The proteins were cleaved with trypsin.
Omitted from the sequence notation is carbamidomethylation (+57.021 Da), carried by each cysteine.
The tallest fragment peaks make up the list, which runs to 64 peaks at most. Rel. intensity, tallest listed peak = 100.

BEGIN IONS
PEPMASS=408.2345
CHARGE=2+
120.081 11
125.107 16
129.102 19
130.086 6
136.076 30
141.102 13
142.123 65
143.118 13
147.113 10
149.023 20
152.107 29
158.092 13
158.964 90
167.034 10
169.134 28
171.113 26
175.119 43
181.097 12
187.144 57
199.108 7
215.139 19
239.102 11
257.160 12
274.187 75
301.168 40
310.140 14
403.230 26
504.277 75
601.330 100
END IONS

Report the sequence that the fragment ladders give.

Precursor m/z 408.2345, charge 2+, neutral mass 814.454 Da.

The y ladder begins at 19.018 (water plus a proton) and is read from the C-terminus:
y1 175.119: +156.101 = R
y2 274.187: +99.068 = V
y3 403.230: +129.043 = E
y4 504.277: +101.047 = T
y5 601.330: +97.053 = P
Final y -> MH+: 214.13 = tentatively L/I + T, order unknown

Combined: [214.13]PTEVR. These steps give only the mass of each gap.

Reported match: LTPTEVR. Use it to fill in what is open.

LT accounts for the 214.13 gap (calc. 214.132).
The whole peptide comes to 814.455 Da, against 814.454 measured.

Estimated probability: 0.99
Peak labels: 175.119 [y1], 274.187 [y2], 403.230 [y3], 504.277 [y4], 601.330 [y5], 301.168 [y5++], 215.139 [b2], 158.092 [y1-NH3], 257.160 [y2-NH3], 187.144 [a2], 171.113 [TP-CO internal], 181.097 [TP-H2O internal], 199.108 [TP internal]